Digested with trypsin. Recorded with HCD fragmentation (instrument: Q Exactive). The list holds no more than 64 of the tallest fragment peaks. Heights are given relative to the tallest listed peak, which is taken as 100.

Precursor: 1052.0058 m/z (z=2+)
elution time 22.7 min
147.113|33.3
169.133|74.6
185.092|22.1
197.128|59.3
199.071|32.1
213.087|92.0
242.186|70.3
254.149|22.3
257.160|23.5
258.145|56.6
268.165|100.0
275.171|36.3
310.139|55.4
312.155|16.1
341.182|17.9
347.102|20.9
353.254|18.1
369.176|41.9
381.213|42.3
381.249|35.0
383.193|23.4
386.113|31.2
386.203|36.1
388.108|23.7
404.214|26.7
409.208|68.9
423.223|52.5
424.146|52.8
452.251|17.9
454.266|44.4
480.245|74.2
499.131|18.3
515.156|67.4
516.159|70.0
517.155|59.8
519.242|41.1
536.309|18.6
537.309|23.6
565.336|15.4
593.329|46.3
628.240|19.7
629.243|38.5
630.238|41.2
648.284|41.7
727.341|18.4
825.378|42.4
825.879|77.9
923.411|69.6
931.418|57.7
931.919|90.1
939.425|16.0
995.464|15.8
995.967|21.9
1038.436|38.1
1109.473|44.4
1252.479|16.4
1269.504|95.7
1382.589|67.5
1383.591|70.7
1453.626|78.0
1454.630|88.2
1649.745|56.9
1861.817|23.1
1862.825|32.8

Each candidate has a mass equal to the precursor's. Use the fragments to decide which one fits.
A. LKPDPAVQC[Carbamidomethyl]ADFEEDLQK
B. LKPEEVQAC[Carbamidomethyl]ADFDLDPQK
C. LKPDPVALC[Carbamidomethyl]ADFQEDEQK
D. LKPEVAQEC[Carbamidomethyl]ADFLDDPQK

Answer: C
Compare the matched b and y ions: 10 for A, 6 for B, 18 for C and 6 for D.

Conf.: 99%
Ions assigned:
- 147.113: y1
- 242.186: b2
- 257.160: y2-H2O
- 258.145: y2-NH3
- 268.165: internal PVA
- 275.171: y2
- 310.139: internal PDP
- 312.155: internal DPV
- 341.182: internal KPD
- 347.102: internal C[Carbamidomethyl]AD
- 381.249: internal PVAL
- 383.193: internal DPVA
- 386.203: y3-H2O
- 404.214: y3
- 409.208: internal PDPV
- 454.266: b4
- 480.245: internal PDPVA
- 519.242: y4
- 593.329: internal PDPVAL
- 648.284: y5
- 825.378: y14^2+
- 825.879: y14^2+ isotope
- 923.411: y7
- 931.418: y16^2+
- 931.919: y16^2+ isotope
- 995.464: y17^2+
- 995.967: y17^2+ isotope
- 1038.436: y8
- 1109.473: y9
- 1252.479: y10-NH3
- 1269.504: y10
- 1382.589: y11
- 1383.591: y11 isotope
- 1453.626: y12
- 1454.630: y12 isotope
- 1649.745: y14
- 1861.817: y16
- 1862.825: y16 isotope